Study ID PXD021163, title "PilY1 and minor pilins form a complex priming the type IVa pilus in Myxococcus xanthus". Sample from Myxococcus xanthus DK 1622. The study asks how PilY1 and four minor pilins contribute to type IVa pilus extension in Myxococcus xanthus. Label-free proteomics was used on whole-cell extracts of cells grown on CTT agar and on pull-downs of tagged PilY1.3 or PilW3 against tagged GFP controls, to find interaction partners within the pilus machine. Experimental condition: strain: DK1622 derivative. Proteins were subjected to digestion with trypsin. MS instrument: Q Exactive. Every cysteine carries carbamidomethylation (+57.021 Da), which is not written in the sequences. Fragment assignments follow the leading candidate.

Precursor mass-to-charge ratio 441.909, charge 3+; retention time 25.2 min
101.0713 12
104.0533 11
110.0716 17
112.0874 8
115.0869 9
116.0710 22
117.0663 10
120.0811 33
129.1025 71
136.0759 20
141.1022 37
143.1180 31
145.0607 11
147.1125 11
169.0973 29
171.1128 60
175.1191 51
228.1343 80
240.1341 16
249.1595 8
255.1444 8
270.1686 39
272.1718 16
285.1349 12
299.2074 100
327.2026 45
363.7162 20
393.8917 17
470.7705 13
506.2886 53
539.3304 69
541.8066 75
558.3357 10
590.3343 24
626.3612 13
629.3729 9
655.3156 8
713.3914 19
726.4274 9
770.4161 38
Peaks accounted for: 175.1191 [y1] | 470.7705 [y9^2+] | 506.2886 [y10^2+] | 541.8066 [y11^2+] | 590.3343 [y12^2+] | 393.8917 [y12^3+] | 145.0607 [b2] | 117.0663 [a2] | 228.1343 [internal AVG] | 240.1341 [internal PAA] | 112.0874 [Imm-R-17]
ID: GSPAAAVGIRPGDR 99%
Explained intensity: 31%
Bond coverage: 5 of 13
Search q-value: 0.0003
Protein: Periplasmic serine protease, DO/DeqQ family (MXAN_4330, Q1D4B9)
Protein positions: 308-321
Species: Myxococcus xanthus
Measured neutral mass: 1322.705 Da
Stretches of unproven order: G1-S2, A6-D13